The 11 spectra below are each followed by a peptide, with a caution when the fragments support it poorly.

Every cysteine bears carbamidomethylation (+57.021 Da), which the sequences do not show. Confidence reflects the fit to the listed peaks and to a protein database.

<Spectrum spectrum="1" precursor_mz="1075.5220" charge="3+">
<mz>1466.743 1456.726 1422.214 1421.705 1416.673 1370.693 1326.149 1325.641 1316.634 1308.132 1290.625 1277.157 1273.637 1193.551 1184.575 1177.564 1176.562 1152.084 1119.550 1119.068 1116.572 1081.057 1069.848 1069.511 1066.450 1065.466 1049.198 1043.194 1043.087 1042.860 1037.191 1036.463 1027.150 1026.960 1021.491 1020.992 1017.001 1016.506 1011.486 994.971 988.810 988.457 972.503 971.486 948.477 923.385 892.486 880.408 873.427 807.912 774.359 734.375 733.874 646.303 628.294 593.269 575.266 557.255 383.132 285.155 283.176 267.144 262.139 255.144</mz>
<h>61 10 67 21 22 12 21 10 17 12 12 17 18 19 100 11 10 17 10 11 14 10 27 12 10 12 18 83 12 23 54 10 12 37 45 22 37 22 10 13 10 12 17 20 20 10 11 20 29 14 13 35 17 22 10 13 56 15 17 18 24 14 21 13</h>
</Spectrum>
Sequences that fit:
1. KSS[+79.9663]PISNEAAKPSFSFPGKPVDVQAPTDDK (75%)
2. KS[+79.9663]SPISNEAAKPSFSFPGKPVDVQAPTDDK (20%)
The peaks do not settle the modification site.
Measured neutral mass: 3223.544 Da
Identified fragments, taking the likeliest candidate:
m/z 262.139: y2
m/z 283.176: internal-PGK
m/z 285.155: b3-H3PO4
m/z 383.132: b3
m/z 557.255: y5-H2O
m/z 575.266: y5
m/z 593.269: b5
m/z 628.294: y6-H2O
m/z 646.303: y6
m/z 733.874: y14++
m/z 774.359: y7
m/z 873.427: y8
m/z 923.385: b8
m/z 988.457: y9
m/z 1016.506: y19++
m/z 1017.001: y19++ M+1
m/z 1020.992: b19++
m/z 1021.491: b19++ M+1
m/z 1042.860: prec-H3PO4+++
m/z 1065.466: b10
m/z 1069.511: b20++
m/z 1069.848: prec-NH3+++
m/z 1176.562: b22++
m/z 1184.575: y11
m/z 1193.551: b11
m/z 1308.132: y25-NH3++
m/z 1316.634: y25++
m/z 1325.641: b25++
m/z 1326.149: b25++ M+1
m/z 1421.705: y27++
m/z 1422.214: y27++ M+1
m/z 1466.743: y14

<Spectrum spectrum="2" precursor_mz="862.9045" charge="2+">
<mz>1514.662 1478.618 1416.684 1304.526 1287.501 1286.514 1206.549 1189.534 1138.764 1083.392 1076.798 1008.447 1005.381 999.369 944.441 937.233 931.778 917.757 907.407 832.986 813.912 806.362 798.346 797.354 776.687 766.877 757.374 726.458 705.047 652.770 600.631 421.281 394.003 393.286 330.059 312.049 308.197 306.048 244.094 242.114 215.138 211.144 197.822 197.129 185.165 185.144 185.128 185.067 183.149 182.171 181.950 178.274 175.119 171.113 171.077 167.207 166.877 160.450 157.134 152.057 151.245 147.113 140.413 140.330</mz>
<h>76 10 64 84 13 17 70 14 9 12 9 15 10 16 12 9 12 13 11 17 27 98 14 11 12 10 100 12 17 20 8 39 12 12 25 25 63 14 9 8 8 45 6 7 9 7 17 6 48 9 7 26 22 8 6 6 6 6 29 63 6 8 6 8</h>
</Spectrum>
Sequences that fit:
1. LPPLPTTSNSNFNS[+79.9663]R (45%)
2. LPPLPTTS[+79.9663]NSNFNSR (30%)
3. LPPLPTTSNS[+79.9663]NFNSR (25%)
The peaks do not settle the modification site.
Measured neutral mass: 1723.794 Da
Identified fragments, taking the likeliest candidate:
m/z 175.119: y1
m/z 183.149: a2
m/z 211.144: b2
m/z 308.197: b3
m/z 393.286: a4
m/z 421.281: b4
m/z 652.770: y11++
m/z 757.374: y14-H3PO4++
m/z 797.354: y14-H2O++
m/z 806.362: y14++
m/z 813.912: prec-H3PO4++
m/z 907.407: y8-H3PO4
m/z 1005.381: y8
m/z 1008.447: y9-H3PO4
m/z 1206.549: y11-H3PO4
m/z 1286.514: y11-H2O
m/z 1287.501: y11-NH3
m/z 1304.526: y11
m/z 1416.684: y13-H3PO4
m/z 1514.662: y13

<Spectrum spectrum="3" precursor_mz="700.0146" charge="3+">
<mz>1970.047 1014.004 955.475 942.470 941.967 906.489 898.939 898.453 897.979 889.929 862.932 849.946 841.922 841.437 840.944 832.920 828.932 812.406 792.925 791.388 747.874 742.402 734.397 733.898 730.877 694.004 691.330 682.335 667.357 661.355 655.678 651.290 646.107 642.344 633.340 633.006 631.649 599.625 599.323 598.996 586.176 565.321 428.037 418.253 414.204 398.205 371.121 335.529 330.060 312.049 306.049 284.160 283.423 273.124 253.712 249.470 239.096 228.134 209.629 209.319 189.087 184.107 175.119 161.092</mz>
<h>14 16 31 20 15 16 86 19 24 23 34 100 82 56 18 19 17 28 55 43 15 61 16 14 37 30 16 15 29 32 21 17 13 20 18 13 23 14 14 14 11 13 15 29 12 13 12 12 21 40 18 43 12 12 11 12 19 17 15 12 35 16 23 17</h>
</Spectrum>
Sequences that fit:
1. STINTSLSS[+79.9663]PLRVEDSRR (75%)
2. STINTSLS[+79.9663]SPLRVEDSRR (25%)
The peaks do not settle the modification site.
Measured neutral mass: 2097.022 Da
Identified fragments, taking the likeliest candidate:
m/z 161.092: a2
m/z 175.119: y1
m/z 189.087: b2
m/z 209.629: y3++
m/z 228.134: internal-IN
m/z 284.160: b3-H2O
m/z 398.205: b4-H2O
m/z 418.253: y3
m/z 599.625: y15+++
m/z 642.344: y11-H3PO4++
m/z 667.357: prec-H3PO4+++
m/z 682.335: y11-H2O++
m/z 691.330: y11++
m/z 694.004: prec-H2O+++
m/z 734.397: b14-H3PO4++
m/z 742.402: y13-H3PO4++
m/z 747.874: y12++
m/z 791.388: y13++
m/z 792.925: y14-H3PO4++
m/z 832.920: y14-H2O++
m/z 841.922: y14++
m/z 849.946: y15-H3PO4++
m/z 889.929: y15-H2O++
m/z 898.939: y15++
m/z 906.489: y16-H3PO4++
m/z 955.475: y16++

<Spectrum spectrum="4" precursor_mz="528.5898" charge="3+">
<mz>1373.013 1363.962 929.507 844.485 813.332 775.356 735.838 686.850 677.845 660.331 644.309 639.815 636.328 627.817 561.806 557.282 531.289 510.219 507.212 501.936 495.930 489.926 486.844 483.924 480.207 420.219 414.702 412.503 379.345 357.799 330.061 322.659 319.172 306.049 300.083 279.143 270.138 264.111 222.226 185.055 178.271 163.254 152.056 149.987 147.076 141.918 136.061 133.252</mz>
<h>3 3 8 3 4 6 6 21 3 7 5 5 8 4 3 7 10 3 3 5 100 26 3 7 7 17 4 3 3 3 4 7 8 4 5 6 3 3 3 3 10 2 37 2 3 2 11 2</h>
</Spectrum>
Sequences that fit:
1. ITSRLST[+79.9663]TSHTSGR (55%)
2. ITSRLS[+79.9663]TTSHTSGR (20%)
3. ITSRLSTT[+79.9663]SHTSGR (20%)
The peaks do not settle the modification site.
Measured neutral mass: 1582.748 Da
Identified fragments, taking the likeliest candidate:
m/z 270.138: y5-H2O++
m/z 279.143: y5++
m/z 319.172: y3
m/z 322.659: y6++
m/z 414.702: y8-H3PO4++
m/z 420.219: y4
m/z 495.930: prec-H3PO4+++
m/z 557.282: y5
m/z 636.328: y12-H3PO4++
m/z 644.309: y6
m/z 686.850: y13-H3PO4++
m/z 735.838: y13++
m/z 929.507: b9-H3PO4

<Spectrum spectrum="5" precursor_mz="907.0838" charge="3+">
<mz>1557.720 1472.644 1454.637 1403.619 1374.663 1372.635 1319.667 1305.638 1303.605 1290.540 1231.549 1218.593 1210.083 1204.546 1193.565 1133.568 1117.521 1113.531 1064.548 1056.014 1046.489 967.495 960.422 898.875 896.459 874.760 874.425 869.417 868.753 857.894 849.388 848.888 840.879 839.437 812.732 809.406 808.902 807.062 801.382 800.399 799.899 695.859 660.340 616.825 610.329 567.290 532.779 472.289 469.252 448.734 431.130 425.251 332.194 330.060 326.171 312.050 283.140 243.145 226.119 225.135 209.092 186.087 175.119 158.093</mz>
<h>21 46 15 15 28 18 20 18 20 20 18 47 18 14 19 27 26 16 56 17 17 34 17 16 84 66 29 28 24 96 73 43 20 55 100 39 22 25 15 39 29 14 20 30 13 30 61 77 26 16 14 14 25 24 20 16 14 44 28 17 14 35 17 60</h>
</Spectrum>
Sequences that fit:
1. NAPLDSKDENFASVS[+79.9663]PAGPSSVHNAK (98%)
Molecular formula: C112H176N33O44P | Measured neutral mass: 2718.230 Da
Identified fragments:
m/z 158.093: a2
m/z 186.087: b2
m/z 226.119: internal-PAG
m/z 283.140: b3
m/z 326.171: internal-PLD
m/z 332.194: y3
m/z 448.734: y9++
m/z 469.252: y4
m/z 532.779: y11++
m/z 567.290: y12-H3PO4++
m/z 616.825: y13-H3PO4++
m/z 660.340: y14-H3PO4++
m/z 695.859: y15-H3PO4++
m/z 839.437: y8
m/z 874.425: prec-H3PO4+++
m/z 874.760: prec-H3PO4+++ M+1
m/z 896.459: y9
m/z 967.495: y10
m/z 1056.014: y21-H3PO4++
m/z 1064.548: y11
m/z 1113.531: y22-H3PO4++
m/z 1133.568: y12-H3PO4
m/z 1218.593: y24-H3PO4++
m/z 1231.549: b11
m/z 1319.667: y14-H3PO4
m/z 1557.720: b15-H3PO4

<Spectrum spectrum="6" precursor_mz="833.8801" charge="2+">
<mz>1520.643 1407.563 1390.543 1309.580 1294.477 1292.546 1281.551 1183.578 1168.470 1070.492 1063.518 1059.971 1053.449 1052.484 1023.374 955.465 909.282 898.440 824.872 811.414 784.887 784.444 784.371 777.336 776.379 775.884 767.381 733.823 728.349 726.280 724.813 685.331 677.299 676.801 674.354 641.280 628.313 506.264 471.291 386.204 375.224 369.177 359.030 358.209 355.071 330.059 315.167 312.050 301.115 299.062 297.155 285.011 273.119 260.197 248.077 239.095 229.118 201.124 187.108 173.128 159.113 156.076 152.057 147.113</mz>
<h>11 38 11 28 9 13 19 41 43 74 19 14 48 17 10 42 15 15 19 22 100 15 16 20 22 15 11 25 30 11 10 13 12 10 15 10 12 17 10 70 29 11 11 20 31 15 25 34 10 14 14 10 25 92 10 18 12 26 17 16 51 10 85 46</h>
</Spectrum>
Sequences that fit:
1. ISNALDGSHS[+79.9663]VMDLK (95%)
Molecular formula: C66H112N19O27PS | Measured neutral mass: 1665.746 Da
Identified fragments:
m/z 147.113: y1
m/z 173.128: a2
m/z 201.124: b2
m/z 229.118: internal-LD
m/z 260.197: y2
m/z 273.119: internal-SNA
m/z 297.155: b3-H2O
m/z 315.167: b3
m/z 358.209: a4
m/z 369.177: b4-NH3
m/z 375.224: y3
m/z 386.204: b4
m/z 506.264: y4
m/z 641.280: y11++
m/z 674.354: y6-H3PO4
m/z 676.801: y12++
m/z 677.299: y12++ M+1
m/z 724.813: y13-H2O++
m/z 728.349: y14-H3PO4++
m/z 733.823: y13++
m/z 777.336: y14++
m/z 784.887: prec-H3PO4++
m/z 811.414: y7-H3PO4
m/z 824.872: prec-H2O++
m/z 898.440: y8-H3PO4
m/z 955.465: y9-H3PO4
m/z 1053.449: y9
m/z 1063.518: b11-H3PO4
m/z 1070.492: y10-H3PO4
m/z 1168.470: y10
m/z 1183.578: y11-H3PO4
m/z 1281.551: y11
m/z 1292.546: b12
m/z 1309.580: b13-H3PO4
m/z 1390.543: b13-NH3
m/z 1407.563: b13
m/z 1520.643: b14

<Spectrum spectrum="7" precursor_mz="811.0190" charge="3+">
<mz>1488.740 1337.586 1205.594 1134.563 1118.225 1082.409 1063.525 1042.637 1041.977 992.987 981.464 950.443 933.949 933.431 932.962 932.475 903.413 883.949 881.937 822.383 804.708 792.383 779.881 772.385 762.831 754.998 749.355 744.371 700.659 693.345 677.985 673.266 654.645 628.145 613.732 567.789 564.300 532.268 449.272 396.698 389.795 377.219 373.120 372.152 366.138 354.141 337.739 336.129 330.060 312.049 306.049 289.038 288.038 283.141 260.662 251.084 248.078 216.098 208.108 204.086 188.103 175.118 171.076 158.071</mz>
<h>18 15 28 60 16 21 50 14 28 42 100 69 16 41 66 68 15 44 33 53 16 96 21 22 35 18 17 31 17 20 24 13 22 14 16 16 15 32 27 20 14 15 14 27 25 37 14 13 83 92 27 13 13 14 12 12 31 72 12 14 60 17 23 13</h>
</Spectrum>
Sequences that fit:
1. NTSS[+79.9663]PPIS[+79.9663]PNAAAIQEEDSSKK (80%)
2. NTS[+79.9663]SPPIS[+79.9663]PNAAAIQEEDSSKK (20%)
The peaks do not settle the modification site.
Measured neutral mass: 2430.035 Da
Identified fragments, taking the likeliest candidate:
m/z 188.103: a2
m/z 216.098: b2
m/z 283.141: internal-PNA
m/z 372.152: b4-H3PO4
m/z 449.272: y4
m/z 532.268: y9++
m/z 564.300: y5
m/z 567.789: y10++
m/z 693.345: y6
m/z 744.371: y14++
m/z 822.383: y7
m/z 883.949: y17-H3PO4++
m/z 932.475: y18-H3PO4++
m/z 932.962: y18-H3PO4++ M+1
m/z 950.443: y8
m/z 981.464: y18++
m/z 1063.525: y9
m/z 1134.563: y10
m/z 1205.594: y11

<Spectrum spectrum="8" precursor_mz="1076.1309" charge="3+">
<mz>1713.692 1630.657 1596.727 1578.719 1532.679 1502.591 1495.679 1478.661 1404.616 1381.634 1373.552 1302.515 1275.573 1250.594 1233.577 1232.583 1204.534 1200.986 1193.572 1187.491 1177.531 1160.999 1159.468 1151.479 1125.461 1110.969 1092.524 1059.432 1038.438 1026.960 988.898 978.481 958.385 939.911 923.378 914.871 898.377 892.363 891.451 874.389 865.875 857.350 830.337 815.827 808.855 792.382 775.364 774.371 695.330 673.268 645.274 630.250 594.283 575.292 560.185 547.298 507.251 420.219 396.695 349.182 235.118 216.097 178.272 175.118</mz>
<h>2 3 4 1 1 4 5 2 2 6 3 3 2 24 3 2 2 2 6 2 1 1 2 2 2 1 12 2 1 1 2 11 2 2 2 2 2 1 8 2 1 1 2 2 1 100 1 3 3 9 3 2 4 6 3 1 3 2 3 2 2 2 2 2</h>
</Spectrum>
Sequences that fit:
1. TGS[+79.9663]PHLPQGTMDAEQTNMGTNSVPTSSASSR (90%)
2. T[+79.9663]GSPHLPQGTMDAEQTNMGTNSVPTSSASSR (10%)
The peaks do not settle the modification site.
Molecular formula: C125H205N40O54PS2 | Measured neutral mass: 3225.371 Da
Identified fragments, taking the likeliest candidate:
m/z 175.118: y1
m/z 216.097: internal-TN
m/z 235.118: internal-PH
m/z 349.182: y3
m/z 396.695: y8++
m/z 420.219: y4
m/z 507.251: y5
m/z 560.185: b5
m/z 575.292: b6-H3PO4
m/z 594.283: y6
m/z 630.250: internal-PQGTMD
m/z 645.274: a6
m/z 673.268: b6
m/z 695.330: y7
m/z 774.371: y8-H2O
m/z 775.364: y8-H2O M+1
m/z 792.382: y8
m/z 815.827: b15++
m/z 857.350: b16-H2O++
m/z 874.389: b17-H3PO4++
m/z 891.451: y9
m/z 898.377: b8
m/z 923.378: b17++
m/z 939.911: b18-H3PO4++
m/z 978.481: y10
m/z 988.898: b18++
m/z 1038.438: b10-H2O
m/z 1092.524: y11
m/z 1159.468: b22-H2O++
m/z 1187.491: b11
m/z 1193.572: y12
m/z 1204.534: b12-H3PO4
m/z 1232.583: y13-H2O
m/z 1233.577: y13-NH3
m/z 1250.594: y13
m/z 1275.573: b13-H3PO4
m/z 1302.515: b12
m/z 1373.552: b13
m/z 1381.634: y14
m/z 1404.616: b14-H3PO4
m/z 1478.661: y15-NH3
m/z 1495.679: y15
m/z 1502.591: b14
m/z 1532.679: b15-H3PO4
m/z 1578.719: y16-H2O
m/z 1596.727: y16
m/z 1630.657: b15
m/z 1713.692: b16-H2O

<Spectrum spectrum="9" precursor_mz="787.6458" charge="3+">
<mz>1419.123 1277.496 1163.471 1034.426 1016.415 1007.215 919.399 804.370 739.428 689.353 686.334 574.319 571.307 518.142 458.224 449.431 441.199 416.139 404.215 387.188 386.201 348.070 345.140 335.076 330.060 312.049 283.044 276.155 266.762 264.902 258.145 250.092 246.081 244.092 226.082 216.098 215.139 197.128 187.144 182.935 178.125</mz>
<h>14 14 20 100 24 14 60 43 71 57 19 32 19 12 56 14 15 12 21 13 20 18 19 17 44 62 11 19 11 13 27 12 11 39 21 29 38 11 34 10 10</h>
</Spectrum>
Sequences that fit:
1. ITNEIDS[+79.9663]GSSNEDDDDGLQEK (80%)
2. ITNEIDSGS[+79.9663]SNEDDDDGLQEK (10%)
3. ITNEIDSGSS[+79.9663]NEDDDDGLQEK (5%)
The peaks do not settle the modification site.
Measured neutral mass: 2359.916 Da
Identified fragments, taking the likeliest candidate:
m/z 187.144: a2
m/z 197.128: b2-H2O
m/z 215.139: b2
m/z 216.098: internal-TN
m/z 226.082: internal-NE-H2O
m/z 244.092: internal-NE
m/z 258.145: y2-H2O
m/z 276.155: y2
m/z 345.140: internal-TNE
m/z 386.201: y3-H2O
m/z 387.188: y3-NH3
m/z 404.215: y3
m/z 441.199: b4-NH3
m/z 458.224: b4
m/z 571.307: b5
m/z 574.319: y5
m/z 686.334: b6
m/z 804.370: y7
m/z 919.399: y8
m/z 1016.415: y9-H2O
m/z 1034.426: y9
m/z 1163.471: y10

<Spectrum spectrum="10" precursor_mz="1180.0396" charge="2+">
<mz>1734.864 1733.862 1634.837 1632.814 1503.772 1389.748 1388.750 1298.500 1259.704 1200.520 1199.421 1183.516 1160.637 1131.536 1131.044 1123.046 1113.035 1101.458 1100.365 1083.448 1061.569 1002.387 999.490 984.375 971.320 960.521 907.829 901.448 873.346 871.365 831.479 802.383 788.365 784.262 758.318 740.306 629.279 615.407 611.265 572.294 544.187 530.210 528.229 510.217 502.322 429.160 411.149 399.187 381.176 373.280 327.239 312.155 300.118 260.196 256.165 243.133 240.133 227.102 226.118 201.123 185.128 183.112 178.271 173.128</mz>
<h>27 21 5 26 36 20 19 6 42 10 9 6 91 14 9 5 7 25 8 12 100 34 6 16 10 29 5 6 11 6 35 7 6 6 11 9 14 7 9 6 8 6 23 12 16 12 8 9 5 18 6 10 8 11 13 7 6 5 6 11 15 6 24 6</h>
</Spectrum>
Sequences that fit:
1. VTES[+79.9663]ETEDEVVTESELELIK (85%)
2. VT[+79.9663]ESETEDEVVTESELELIK (15%)
The peaks do not settle the modification site.
Molecular formula: C96H160N21O45P | Measured neutral mass: 2358.065 Da
Identified fragments, taking the likeliest candidate:
m/z 173.128: a2
m/z 183.112: b2-H2O
m/z 201.123: b2
m/z 243.133: internal-EL
m/z 260.196: y2
m/z 312.155: b3-H2O
m/z 373.280: y3
m/z 399.187: b4-H3PO4
m/z 502.322: y4
m/z 528.229: b5-H3PO4
m/z 615.407: y5
m/z 629.279: b6-H3PO4
m/z 758.318: b7-H3PO4
m/z 831.479: y7
m/z 873.346: b8-H3PO4
m/z 960.521: y8
m/z 971.320: b8
m/z 1002.387: b9-H3PO4
m/z 1061.569: y9
m/z 1100.365: b9
m/z 1101.458: b10-H3PO4
m/z 1131.044: prec-H3PO4++
m/z 1131.536: prec-H3PO4++ M+1
m/z 1160.637: y10
m/z 1199.421: b10
m/z 1200.520: b11-H3PO4
m/z 1259.704: y11
m/z 1298.500: b11
m/z 1388.750: y12
m/z 1389.748: y12 M+1
m/z 1503.772: y13
m/z 1632.814: y14
m/z 1733.862: y15
m/z 1734.864: y15 M+1

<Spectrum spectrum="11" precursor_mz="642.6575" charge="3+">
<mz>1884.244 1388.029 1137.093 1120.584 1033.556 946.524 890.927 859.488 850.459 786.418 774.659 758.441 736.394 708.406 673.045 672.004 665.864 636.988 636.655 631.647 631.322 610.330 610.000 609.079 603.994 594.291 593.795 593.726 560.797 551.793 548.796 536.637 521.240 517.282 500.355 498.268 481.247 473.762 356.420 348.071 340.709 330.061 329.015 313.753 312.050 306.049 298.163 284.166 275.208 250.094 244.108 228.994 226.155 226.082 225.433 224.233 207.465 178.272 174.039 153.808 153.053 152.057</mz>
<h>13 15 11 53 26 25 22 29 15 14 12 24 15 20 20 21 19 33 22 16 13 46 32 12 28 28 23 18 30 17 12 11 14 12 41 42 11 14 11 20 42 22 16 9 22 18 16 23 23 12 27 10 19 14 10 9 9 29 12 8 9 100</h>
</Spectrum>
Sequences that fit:
1. KQTAS[+79.9663]PLSSSTEEPKKK (90%)
2. KQT[+79.9663]ASPLSSSTEEPKKK (10%)
The peaks do not settle the modification site.
Molecular formula: C78H137N22O32P | Measured neutral mass: 1924.951 Da
Identified fragments, taking the likeliest candidate:
m/z 226.155: internal-PK
m/z 275.208: y2
m/z 298.163: b6-H3PO4++
m/z 473.762: y8++
m/z 498.268: b5-H3PO4
m/z 500.355: y4
m/z 517.282: y9++
m/z 551.793: y10-H2O++
m/z 560.797: y10++
m/z 610.000: prec-H3PO4+++
m/z 610.330: prec-H3PO4+++ M+1
m/z 636.655: prec-H2O+++
m/z 636.988: prec-NH3+++
m/z 665.864: y12++
m/z 708.406: b7-H3PO4
m/z 758.441: y6
m/z 786.418: y15-H3PO4++
m/z 859.488: y7
m/z 890.927: y16-NH3++
m/z 946.524: y8
m/z 1033.556: y9
m/z 1120.584: y10

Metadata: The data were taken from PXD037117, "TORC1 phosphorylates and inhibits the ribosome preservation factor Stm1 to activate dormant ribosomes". The study's record names Saccharomyces cerevisiae and Homo sapiens. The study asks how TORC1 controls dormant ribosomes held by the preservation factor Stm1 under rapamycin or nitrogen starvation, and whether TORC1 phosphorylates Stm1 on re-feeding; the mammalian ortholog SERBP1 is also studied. Instrument for these spectra: Orbitrap Fusion Lumos.